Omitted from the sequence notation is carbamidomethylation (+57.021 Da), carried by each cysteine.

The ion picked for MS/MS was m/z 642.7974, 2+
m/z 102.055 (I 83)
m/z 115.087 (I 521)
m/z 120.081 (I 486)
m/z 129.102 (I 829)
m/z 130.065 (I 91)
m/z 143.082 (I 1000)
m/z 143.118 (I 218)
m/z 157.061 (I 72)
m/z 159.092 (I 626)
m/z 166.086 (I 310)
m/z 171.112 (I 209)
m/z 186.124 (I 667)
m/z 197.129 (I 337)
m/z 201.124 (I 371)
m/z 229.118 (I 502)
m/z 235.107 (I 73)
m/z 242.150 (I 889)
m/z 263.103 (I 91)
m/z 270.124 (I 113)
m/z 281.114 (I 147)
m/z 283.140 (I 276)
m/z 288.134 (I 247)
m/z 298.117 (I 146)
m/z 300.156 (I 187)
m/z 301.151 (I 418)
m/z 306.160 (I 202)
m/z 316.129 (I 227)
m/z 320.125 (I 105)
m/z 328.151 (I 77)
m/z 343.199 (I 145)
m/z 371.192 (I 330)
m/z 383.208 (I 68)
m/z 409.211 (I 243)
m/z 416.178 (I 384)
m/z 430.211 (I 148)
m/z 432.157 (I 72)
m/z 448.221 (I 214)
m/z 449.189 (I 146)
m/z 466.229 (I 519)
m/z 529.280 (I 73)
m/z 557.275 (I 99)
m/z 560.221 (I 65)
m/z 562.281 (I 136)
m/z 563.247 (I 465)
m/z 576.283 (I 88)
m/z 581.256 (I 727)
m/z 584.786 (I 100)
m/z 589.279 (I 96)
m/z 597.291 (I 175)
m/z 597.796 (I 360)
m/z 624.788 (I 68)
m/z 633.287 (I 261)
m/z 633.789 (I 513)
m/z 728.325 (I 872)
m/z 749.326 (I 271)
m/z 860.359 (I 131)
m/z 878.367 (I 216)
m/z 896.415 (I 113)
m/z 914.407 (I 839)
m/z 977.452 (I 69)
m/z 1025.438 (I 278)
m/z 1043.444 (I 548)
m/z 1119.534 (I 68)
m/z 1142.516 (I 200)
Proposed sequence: AAVEWFDGKDF (99%)
Modifications: none; Chemical formula: C61H81N13O18; Calculated monoisotopic mass: 1283.5823 Da; Matched intensity: 75%; Bonds covered: 9 of 10; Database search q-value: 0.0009; Measured neutral mass: 1283.580 Da; Stretches of unproven order: none
What each peak is: 102.055 -> imm. E, 115.087 -> a2, 120.081 -> imm. F, 143.082 -> b2, 143.118 -> int AV-CO, 159.092 -> imm. W, 166.086 -> y1, 171.112 -> int AV, 186.124 -> int GK, 201.124 -> int VE-CO, 229.118 -> int VE, 242.150 -> b3, 263.103 -> y2-H2O, 281.114 -> y2, 288.134 -> int EW-CO, 298.117 -> int EW-H2O, 300.156 -> int AVE, 301.151 -> int DGK, 316.129 -> int EW, 320.125 -> int FDG, 343.199 -> a4, 371.192 -> b4, 409.211 -> y3, 416.178 -> int DGKD, 448.221 -> y4-H2O, 449.189 -> y7-NH3++, 466.229 -> y4, 529.280 -> a5, 557.275 -> b5, 563.247 -> y5-H2O, 581.256 -> y5, 633.789 -> precursor-H2O++, 728.325 -> y6, 914.407 -> y7, 1025.438 -> y8-H2O, 1043.444 -> y8, 1142.516 -> y9

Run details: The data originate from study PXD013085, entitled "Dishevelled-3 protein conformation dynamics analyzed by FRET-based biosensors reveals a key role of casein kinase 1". Sample from Homo sapiens. FLAG-DVL3 immunoprecipitation from HEK293, SDS-PAGE band excision, trypsin then chymotrypsin digestion; 1/10 analysed directly, rest TiO2 phosphopeptide-enriched; nanoLC C18 65 min gradient, Orbitrap Elite or Fusion Lumos, DDA HCD. Protein cleavage by trypsin. Dissociation method: HCD.